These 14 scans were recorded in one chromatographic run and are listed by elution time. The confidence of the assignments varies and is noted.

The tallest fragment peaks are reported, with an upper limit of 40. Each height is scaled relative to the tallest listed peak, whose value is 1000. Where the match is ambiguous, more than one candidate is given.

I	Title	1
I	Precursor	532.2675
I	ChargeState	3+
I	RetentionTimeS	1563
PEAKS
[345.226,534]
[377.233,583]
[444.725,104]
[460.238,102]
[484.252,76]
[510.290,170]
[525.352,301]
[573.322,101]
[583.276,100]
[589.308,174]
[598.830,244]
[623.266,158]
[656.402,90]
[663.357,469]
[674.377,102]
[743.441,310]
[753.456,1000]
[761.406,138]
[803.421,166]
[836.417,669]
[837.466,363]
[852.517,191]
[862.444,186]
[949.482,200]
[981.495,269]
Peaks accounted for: no ion series assigned
Leading candidate: no peptide assigned
Measured neutral mass: 1593.781 Da

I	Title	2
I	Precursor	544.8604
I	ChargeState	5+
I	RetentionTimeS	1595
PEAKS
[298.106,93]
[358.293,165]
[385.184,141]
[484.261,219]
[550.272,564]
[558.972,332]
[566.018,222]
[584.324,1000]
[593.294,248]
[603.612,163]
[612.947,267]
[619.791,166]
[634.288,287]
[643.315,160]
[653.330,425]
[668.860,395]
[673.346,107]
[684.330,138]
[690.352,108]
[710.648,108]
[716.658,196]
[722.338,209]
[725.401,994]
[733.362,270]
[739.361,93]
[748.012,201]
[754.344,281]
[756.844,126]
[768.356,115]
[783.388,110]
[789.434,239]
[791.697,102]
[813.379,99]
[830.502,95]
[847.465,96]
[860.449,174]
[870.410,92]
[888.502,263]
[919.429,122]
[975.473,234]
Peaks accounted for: no ion series assigned
Leading candidate: no reliable match
Measured neutral mass: 2719.266 Da

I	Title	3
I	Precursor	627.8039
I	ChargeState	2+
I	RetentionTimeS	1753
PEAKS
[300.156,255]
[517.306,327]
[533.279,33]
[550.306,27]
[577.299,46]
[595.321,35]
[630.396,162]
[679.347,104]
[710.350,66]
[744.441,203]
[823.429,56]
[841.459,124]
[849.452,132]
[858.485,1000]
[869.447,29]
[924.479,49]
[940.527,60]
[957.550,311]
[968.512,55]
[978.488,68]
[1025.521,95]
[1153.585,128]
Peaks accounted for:
849.45 → y7
679.35 → y5
978.49 → y8
533.28 → y4-NH3
550.31 → y4
Leading candidate: EFEGIEQQFK (probable)
Theoretical neutral mass: 1253.5928 Da
Precursor mass error: +0.3 ppm
Bonds covered: 4 of 9
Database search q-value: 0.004
Measured neutral mass: 1253.593 Da

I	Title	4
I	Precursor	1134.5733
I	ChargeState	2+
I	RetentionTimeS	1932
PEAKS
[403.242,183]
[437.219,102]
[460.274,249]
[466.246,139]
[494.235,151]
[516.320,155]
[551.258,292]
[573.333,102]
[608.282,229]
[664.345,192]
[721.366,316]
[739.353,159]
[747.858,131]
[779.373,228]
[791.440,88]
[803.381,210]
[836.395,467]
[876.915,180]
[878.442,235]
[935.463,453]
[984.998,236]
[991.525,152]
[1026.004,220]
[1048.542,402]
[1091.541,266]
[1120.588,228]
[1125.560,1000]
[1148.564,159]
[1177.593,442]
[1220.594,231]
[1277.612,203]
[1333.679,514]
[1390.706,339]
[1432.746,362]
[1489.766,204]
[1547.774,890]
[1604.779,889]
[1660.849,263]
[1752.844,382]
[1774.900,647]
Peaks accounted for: no ion series assigned
Leading candidate: none found
Measured neutral mass: 2267.132 Da

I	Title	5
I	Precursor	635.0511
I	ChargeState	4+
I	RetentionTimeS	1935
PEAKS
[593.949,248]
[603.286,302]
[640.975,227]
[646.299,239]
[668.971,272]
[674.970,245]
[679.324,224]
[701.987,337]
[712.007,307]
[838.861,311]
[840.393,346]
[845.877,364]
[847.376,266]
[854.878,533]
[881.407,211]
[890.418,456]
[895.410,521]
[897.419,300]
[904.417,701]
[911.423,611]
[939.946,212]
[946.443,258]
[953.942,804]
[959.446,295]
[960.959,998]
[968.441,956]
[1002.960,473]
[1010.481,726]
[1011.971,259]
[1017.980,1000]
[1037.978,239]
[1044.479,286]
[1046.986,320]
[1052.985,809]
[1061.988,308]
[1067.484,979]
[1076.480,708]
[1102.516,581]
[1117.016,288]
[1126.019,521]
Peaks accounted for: no ion series assigned
Leading candidate: no confident match
Measured neutral mass: 2536.175 Da

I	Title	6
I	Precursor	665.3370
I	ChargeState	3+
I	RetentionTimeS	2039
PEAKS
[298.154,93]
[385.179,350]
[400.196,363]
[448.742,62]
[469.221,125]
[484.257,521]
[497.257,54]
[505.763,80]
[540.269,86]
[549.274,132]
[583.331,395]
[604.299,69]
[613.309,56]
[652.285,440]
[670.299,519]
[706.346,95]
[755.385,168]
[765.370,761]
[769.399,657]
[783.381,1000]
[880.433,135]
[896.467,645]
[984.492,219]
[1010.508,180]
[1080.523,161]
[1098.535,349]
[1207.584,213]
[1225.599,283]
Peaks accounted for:
896.47 → y7
484.26 → y8++
1098.54 → b10
1080.52 → b10-H2O
880.43 → b8
549.27 → y9-NH3++
448.74 → y7++
Leading candidate: FSQM[Oxidation]ALSVFAFPSYINR (outside chance)
Measured neutral mass: 1992.989 Da

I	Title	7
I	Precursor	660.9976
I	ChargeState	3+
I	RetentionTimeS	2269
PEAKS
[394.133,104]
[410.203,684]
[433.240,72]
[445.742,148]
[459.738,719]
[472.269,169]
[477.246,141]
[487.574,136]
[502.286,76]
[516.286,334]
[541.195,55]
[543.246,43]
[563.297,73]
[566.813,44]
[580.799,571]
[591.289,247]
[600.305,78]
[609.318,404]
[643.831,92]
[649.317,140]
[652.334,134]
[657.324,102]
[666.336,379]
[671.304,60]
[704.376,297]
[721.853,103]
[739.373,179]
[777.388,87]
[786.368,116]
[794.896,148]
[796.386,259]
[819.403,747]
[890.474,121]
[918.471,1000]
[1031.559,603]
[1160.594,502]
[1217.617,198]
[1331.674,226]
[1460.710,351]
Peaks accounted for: no ion series assigned
Leading candidate: unknown
Measured neutral mass: 1979.971 Da

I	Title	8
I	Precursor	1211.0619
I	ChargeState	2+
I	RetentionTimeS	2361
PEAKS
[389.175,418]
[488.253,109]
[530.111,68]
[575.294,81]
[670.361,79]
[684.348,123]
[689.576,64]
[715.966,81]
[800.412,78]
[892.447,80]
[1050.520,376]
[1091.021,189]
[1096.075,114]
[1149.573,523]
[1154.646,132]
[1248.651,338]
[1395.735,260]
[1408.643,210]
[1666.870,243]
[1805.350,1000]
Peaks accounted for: no ion series assigned
Leading candidate: no reliable match
Measured neutral mass: 2420.109 Da

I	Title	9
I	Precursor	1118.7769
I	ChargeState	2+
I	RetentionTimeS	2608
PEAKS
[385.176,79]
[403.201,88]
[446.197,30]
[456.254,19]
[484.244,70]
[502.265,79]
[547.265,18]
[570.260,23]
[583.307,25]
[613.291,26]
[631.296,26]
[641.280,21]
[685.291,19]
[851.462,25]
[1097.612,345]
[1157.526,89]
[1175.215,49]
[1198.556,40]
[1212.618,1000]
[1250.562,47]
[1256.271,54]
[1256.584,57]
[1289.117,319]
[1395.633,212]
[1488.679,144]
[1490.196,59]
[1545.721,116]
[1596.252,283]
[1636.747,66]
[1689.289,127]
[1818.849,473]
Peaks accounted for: no ion series assigned
Leading candidate: not identified
Measured neutral mass: 2235.539 Da

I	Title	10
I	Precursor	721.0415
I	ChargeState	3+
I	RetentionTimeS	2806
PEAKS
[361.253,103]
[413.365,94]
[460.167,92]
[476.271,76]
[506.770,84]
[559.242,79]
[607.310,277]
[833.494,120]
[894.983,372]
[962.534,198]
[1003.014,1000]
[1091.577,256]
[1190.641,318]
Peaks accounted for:
1003.01 → y17++
894.98 → y15++
1190.64 → y10
607.31 → y5
1091.58 → y9
962.53 → y8
833.49 → y7
361.25 → y3
476.27 → y4
Leading candidate: GVSEENVQKVEELIMDTLK (probable)
Theoretical neutral mass: 2160.0984 Da
Precursor mass error: +2.0 ppm
Bonds covered: 9 of 18
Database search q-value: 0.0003
Measured neutral mass: 2160.103 Da

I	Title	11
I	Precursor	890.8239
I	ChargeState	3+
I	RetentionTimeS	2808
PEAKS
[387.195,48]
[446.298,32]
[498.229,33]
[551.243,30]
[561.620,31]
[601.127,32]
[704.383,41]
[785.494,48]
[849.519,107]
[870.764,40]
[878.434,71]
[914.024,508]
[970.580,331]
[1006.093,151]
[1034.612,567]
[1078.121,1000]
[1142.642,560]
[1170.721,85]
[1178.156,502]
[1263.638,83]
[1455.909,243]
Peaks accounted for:
1078.12 → y21++
1034.61 → y20++
1142.64 → y22++
914.02 → y17++
1178.16 → y23++
970.58 → y18++
1455.91 → y14
1006.09 → y19++
849.52 → y16++
1170.72 → y11
498.23 → b5-H2O
446.30 → y4
Leading candidate: ESVAESGALEEITALLSRPSLATVVK (probable)
Theoretical neutral mass: 2669.4487 Da
Precursor mass error: +0.4 ppm
Bonds covered: 11 of 25
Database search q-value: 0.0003
Measured neutral mass: 2669.450 Da

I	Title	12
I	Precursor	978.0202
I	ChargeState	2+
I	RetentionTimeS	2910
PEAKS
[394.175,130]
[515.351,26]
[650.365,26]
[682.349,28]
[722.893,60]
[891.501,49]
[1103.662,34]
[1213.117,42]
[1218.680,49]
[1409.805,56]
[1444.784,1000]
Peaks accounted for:
1444.78 → y12
394.18 → b4-H2O
722.89 → y12++
1218.68 → y10
891.50 → y7
1103.66 → y9
650.37 → y5
Leading candidate: [Gln->pyro-Glu]-QNVSVPEDLVQIQAYLR (probable)
Theoretical neutral mass: 1954.0160 Da
Precursor mass error: +5.0 ppm
Bonds covered: 5 of 16
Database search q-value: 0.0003
Measured neutral mass: 1954.026 Da

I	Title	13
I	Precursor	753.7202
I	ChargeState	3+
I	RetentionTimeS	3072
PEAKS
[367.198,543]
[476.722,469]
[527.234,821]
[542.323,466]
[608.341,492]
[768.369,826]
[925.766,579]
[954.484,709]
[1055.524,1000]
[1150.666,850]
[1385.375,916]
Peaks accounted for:
1055.52 → y9
768.37 → y6
527.23 → y4
954.48 → y8
367.20 → y3
Leading candidate: EAGFEPTLFVLTSVIQC[Carbamidomethyl]YGK (probable)
Theoretical neutral mass: 2258.1293 Da
Precursor mass error: +4.2 ppm
Bonds covered: 5 of 19
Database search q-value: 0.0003
Measured neutral mass: 2258.139 Da

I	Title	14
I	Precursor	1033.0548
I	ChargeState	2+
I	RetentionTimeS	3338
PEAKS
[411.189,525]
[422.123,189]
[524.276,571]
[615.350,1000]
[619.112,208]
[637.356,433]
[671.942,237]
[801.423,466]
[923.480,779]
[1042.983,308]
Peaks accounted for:
615.35 → y6
923.48 → b9
524.28 → b5
411.19 → b4
801.42 → y7
637.36 → b6
Leading candidate: [Gln->pyro-Glu]-QALDLLSQALEVWPSANVK (probable)
Theoretical neutral mass: 2064.0892 Da
Precursor mass error: +2.9 ppm
Bonds covered: 6 of 18
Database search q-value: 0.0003
Measured neutral mass: 2064.095 Da

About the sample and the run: The origin of the sample is Arabidopsis thaliana. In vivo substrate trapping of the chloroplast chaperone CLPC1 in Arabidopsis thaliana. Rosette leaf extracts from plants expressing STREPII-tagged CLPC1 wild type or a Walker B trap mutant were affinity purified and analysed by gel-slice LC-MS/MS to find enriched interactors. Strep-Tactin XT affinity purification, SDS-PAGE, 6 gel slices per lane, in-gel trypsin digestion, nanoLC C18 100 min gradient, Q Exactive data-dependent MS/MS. The sample: material: rosette leaf, StrepTactin affinity eluate. Proteolysis: trypsin. Spectra from Q Exactive.